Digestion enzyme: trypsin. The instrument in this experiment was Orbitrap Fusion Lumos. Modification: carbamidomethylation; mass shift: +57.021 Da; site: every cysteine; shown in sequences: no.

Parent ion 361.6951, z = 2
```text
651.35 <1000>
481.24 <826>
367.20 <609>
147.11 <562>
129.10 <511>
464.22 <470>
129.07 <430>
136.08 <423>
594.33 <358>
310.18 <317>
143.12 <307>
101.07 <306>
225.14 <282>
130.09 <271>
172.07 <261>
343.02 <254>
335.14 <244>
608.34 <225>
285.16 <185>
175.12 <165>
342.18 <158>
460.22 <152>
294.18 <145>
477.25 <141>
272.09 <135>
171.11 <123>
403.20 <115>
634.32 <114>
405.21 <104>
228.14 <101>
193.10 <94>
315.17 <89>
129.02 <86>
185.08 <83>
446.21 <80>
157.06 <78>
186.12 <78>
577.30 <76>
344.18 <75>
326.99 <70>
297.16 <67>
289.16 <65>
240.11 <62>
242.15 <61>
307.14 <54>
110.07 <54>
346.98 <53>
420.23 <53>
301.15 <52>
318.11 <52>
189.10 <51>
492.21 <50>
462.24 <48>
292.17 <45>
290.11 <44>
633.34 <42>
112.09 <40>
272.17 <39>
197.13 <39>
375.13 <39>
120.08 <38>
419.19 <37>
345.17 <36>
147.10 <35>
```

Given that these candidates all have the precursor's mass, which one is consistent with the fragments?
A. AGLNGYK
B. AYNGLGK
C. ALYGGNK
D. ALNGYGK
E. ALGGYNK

The answer is A, AGLNGYK. Ion types: b and y; matched: 8 for A, 2 for B, 4 for C, 3 for D and 5 for E.

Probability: 99%
Assignments: a2 101.07 | b2 129.07 | y1-H2O 129.10 | y1-NH3 130.09 | Y immonium 136.08 | int. GL-CO 143.12 | y1 147.11 | int. GL 171.11 | int. NG 172.07 | int. LN 228.14 | b3 242.15 | int. GLN 285.16 | y5-NH3++ 289.16 | y2-H2O 292.17 | y2 310.18 | int. NGY 335.14 | int. GLNG 342.18 | y3 367.20 | y4-NH3 464.22 | y4 481.24 | y5-NH3 577.30 | y5 594.33 | y6-NH3 634.32 | y6 651.35